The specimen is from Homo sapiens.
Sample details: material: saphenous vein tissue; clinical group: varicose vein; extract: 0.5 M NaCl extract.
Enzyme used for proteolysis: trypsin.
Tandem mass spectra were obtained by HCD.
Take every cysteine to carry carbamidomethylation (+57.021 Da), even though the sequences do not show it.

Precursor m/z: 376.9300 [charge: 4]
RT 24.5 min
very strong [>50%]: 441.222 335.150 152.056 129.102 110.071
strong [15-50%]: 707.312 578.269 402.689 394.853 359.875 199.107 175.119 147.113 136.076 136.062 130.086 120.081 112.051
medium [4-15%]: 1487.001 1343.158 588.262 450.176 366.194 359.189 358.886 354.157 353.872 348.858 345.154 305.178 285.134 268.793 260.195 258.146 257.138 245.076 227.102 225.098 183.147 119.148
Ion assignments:
175.12  y1 +R
335.15  y2 +C
450.18  y3 +D
578.27  y4 +K
707.31  y5 +E
354.16  y5^2
402.69  y6^2 +P
268.79  y6^3
285.13  b2 +HF
441.22  b4 +VG
588.26  b5 +M(+15.99)
345.15  y5-H2O^2
366.19  b3-H2O
257.14  a2
199.11  internal PE-CO
227.10  internal PE
258.15  internal EK
110.07  imm. H
120.08  imm. F
Likeliest peptide: HFVGM(+15.99)LPEKDCR
Estimated confidence: confident
Modifications: oxidation on M5; Elemental formula: C64H101N19O19S2; Precursor error: -3.6 ppm; From protein: Destrin (DSTN, P60981); Observed mass: 1503.691 Da